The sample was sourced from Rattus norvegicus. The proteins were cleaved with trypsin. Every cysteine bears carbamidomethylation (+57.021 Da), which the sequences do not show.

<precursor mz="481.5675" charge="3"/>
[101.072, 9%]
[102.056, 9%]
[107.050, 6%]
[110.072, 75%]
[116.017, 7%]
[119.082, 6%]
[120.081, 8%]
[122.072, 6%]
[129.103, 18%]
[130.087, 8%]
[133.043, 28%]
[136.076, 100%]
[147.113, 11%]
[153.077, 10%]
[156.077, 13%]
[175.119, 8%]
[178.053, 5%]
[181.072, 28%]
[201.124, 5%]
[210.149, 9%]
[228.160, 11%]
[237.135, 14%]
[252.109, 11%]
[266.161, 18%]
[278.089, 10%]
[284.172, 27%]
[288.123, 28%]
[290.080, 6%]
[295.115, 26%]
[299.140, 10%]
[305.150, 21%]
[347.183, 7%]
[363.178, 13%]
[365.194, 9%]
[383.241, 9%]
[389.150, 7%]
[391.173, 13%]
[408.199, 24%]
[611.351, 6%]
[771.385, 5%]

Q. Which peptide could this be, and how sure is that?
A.
#1 (carb)-HNLYTCEVVHK, 85%

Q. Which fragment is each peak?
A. 136.076 (immonium Y), 110.072 (immonium H), 181.072 (b1), 133.043 (immonium C(cam)), 284.172 (y2), 295.115 (b2), 408.199 (b3), 129.103 (y1-18), 266.161 (y2-18), 237.135 (int VH), 391.173 (b3-17), 147.113 (y1), 153.077 (a1), 278.089 (b2-17), 383.241 (y3), 102.056 (immonium E), 130.087 (y1-17), 389.150 (int CEV), 290.080 (int CE), 611.351 (y5), 771.385 (y6)